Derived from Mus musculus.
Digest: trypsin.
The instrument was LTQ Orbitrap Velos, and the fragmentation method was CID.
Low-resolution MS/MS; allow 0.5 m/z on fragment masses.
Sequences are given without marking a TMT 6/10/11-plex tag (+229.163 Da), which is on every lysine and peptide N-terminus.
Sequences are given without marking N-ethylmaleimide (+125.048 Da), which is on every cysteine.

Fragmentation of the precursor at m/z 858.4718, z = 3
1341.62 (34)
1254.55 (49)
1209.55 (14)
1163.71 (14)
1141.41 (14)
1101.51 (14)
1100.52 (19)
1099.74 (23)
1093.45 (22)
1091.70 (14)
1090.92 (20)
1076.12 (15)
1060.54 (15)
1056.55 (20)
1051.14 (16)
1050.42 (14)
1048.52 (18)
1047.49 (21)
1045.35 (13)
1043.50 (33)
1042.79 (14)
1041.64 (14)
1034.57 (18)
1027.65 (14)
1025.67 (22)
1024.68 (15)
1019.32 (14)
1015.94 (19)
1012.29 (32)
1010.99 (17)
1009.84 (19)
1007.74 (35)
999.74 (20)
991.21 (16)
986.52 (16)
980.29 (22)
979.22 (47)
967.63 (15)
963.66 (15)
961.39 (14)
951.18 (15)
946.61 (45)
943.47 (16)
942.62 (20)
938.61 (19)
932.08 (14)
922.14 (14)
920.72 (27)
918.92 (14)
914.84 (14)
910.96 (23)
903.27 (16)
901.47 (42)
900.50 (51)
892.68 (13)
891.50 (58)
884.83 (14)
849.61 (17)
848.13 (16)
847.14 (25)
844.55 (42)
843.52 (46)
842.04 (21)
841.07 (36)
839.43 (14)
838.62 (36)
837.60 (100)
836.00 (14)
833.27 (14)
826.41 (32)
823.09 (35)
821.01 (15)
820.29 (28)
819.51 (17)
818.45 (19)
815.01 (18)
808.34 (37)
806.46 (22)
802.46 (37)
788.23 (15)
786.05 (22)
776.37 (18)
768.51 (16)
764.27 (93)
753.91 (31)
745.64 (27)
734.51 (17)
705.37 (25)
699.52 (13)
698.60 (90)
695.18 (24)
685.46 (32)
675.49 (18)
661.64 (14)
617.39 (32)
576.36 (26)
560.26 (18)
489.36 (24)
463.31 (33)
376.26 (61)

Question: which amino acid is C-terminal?
It is lysine (K).

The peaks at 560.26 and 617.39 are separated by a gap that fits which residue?
Taking the difference yields 57.13, in agreement with glycine (G), residue mass 57.02.

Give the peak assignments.
y1 +K (376.26) | y2 +L (489.36) | y3 +A (560.26) | y4 +G (617.39) | y6 +PE (843.52) | y7 +G (900.50) | y8 +F (1047.49) | y16++ (986.52) | y17++ +E (1051.14) | b10++ (698.60) | b11++ +M (764.27) | b12++ +F (837.60) | b15++ +GPE (979.22) | b16++ +G (1007.74) | b17++ +A (1043.50) | b18++ +L (1099.74)

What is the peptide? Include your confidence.
SREFIGSFLEMFGPEGALK, probability 0.98

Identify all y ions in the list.
y1, y2, y3, y4, y6, y7, y8, y16 and y17.

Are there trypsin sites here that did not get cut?
1 missed, following R2.